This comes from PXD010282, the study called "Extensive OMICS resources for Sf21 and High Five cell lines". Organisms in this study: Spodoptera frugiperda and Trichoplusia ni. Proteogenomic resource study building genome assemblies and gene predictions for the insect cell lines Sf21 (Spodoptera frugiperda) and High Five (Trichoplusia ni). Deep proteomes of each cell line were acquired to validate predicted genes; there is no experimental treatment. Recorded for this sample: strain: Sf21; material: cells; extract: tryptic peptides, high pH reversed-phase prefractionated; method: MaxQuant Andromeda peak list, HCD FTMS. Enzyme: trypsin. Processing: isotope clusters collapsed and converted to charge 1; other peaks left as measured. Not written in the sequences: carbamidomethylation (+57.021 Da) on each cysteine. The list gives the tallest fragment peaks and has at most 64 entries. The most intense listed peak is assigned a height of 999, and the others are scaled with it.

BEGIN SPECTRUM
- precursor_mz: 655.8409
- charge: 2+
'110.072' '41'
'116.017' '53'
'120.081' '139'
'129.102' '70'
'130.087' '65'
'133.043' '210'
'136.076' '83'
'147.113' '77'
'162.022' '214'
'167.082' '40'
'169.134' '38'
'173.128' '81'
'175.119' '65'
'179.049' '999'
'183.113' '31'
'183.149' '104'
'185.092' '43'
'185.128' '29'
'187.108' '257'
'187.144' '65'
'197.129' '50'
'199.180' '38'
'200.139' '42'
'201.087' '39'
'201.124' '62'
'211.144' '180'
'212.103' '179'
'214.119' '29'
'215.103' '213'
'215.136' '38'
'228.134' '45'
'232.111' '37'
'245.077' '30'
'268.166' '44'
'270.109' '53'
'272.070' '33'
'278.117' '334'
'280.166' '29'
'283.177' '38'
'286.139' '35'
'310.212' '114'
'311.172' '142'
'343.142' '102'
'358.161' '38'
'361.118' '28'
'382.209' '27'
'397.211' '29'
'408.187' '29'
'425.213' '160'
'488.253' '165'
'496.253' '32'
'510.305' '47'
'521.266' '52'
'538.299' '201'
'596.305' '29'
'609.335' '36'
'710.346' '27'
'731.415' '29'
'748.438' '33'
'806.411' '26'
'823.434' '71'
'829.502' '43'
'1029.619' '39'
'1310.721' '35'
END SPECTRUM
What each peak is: 179.049: y1 +C | 278.117: y2 +V | 488.253: y4 +PL | 215.103: b2 +DV | 286.139: b3 +A | 596.305: b6 +PNV | 710.346: b7 +N | 823.434: b8 +L | 806.411: b8-NH3 | 187.108: a2 | 268.166: int(VAP) | 310.212: int(PLV) | 311.172: int(PNV) | 382.209: int(VAPN) | 425.213: int(PNVN) | 538.299: int(PNVNL) | 133.043: imm(C(cam))
Match: DVAPNVNLPLVC (prob. 99%)
Mods: only the fixed ones
Molecular formula: C57H95N15O18S
Calculated mass: 1309.6700 Da
Mass error: -2.1 ppm
Bonds covered: 7 of 11
Neutral mass: 1309.667 Da
Peptide ends: one end was not made by the enzyme
Residues the ladder does not order: D1-V2, P4-V6, P9-L10